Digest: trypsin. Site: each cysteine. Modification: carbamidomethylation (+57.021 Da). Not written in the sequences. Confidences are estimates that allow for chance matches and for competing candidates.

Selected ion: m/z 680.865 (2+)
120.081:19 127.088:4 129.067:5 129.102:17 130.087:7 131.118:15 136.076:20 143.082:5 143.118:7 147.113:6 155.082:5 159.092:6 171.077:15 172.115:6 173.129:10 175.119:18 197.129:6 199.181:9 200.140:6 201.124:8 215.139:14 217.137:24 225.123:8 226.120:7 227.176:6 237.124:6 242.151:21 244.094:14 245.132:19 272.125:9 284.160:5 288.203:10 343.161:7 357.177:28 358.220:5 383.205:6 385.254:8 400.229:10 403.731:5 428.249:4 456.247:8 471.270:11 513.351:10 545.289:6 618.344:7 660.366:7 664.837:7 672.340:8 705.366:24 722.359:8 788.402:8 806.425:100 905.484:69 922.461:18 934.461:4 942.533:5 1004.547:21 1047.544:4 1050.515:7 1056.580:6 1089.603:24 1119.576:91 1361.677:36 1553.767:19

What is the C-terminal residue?
Arginine, R.

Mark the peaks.
y1 175.119 | y3 400.229 | y4 471.270 | y5 618.344 | y6 705.366 | y7 806.425 | y8 905.484 | y9 1004.547 | y10 1119.576 | b2 242.151 | b3 357.177 | b4 456.247 | y3-NH3 383.205 | y7-H2O 788.402 | b2-NH3 225.123 | a4 428.249 | p-NH3++ 672.340 | int. VT-CO 173.129 | int. VT 201.124 | int. PQ 226.120 | int. QN(+0.98) 244.094 | int. QN(+0.98)V 343.161 | imm F 120.081

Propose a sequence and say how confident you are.
IQN(+0.98)VVTSFAPQR, probability 0.99

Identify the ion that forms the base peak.
The annotation at m/z 806.425 is y7, which stands for the last 7 residues (TSFAPQR), charge 1+.